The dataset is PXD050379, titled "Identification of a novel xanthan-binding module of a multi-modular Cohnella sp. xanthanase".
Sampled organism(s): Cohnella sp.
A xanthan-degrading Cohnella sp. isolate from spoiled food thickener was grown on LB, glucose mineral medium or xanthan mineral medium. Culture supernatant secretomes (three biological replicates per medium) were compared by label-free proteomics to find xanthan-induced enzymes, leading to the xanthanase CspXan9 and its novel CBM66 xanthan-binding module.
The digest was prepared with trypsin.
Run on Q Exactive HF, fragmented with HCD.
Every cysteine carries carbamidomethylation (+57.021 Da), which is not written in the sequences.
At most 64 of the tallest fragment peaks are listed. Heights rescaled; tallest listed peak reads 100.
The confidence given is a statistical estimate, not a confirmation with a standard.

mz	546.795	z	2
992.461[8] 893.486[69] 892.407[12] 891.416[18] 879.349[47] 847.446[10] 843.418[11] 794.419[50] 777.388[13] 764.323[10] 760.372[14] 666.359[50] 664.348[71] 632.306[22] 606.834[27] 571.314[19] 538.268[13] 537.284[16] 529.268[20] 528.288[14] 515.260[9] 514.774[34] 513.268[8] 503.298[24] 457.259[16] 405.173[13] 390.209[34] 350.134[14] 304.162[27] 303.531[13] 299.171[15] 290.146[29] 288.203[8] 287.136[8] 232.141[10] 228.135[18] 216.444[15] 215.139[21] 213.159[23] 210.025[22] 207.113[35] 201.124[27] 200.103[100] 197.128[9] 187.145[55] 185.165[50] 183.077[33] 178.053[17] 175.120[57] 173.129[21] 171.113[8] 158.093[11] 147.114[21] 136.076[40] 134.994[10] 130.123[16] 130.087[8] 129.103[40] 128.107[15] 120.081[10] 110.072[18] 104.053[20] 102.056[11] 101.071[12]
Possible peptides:
  AQVQYIGTGR [65%]
  AQVQYLGTGR [35%]
Leucine and isoleucine cannot be told apart here.
Assignments, taking the likeliest candidate: y1 +R 175.12 | y2 +G 232.14 | y4 +GT 390.21 | y5 +I 503.30 | y6 +Y 666.36 | y7 +Q 794.42 | y8 +V 893.49 | b2 +AQ 200.10 | b3 +V 299.17 | y1-NH3 158.09 | y7-NH3 777.39 | b2-NH3 183.08 | imm. Q 101.07 | imm. Y 136.08